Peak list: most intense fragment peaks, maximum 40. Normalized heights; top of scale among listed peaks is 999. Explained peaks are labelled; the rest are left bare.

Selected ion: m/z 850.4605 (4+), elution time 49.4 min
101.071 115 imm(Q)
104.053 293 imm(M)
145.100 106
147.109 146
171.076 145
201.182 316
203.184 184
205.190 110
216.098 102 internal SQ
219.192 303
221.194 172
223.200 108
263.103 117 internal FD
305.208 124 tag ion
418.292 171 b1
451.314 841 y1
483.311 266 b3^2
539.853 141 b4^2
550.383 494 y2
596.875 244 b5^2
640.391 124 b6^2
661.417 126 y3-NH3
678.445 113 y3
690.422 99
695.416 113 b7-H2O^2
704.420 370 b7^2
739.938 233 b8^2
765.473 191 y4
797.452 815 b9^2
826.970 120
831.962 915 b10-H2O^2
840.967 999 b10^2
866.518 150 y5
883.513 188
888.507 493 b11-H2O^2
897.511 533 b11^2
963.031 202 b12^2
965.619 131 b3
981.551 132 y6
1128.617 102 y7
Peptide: [iTRAQ8plex]-LK[iTRAQ8plex]DLNSQADSLMTSSAFDTSQVK[iTRAQ8plex]
Certainty: 0.99
PTMs: an iTRAQ 8-plex tag on the N-terminus, an iTRAQ 8-plex tag on K2 and an iTRAQ 8-plex tag on K23 | Formula: C125[13C]21H244N37[15N]3O49S | Monoisotopic mass: 3397.8167 Da | Error: -1.1 ppm | Explained intensity: 81% | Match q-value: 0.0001 | Neutral mass: 3397.813 Da | Residues the ladder does not order: K2-D3, T13-A16

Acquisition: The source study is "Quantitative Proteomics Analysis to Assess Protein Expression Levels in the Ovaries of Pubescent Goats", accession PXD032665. Species: Capra hircus. Conditions of this sample: strain: Anhui white goat; material: ovary; itraq mix: prepubertal and pubertal ovaries. Digestion enzyme: trypsin. These spectra were measured on Q Exactive HF.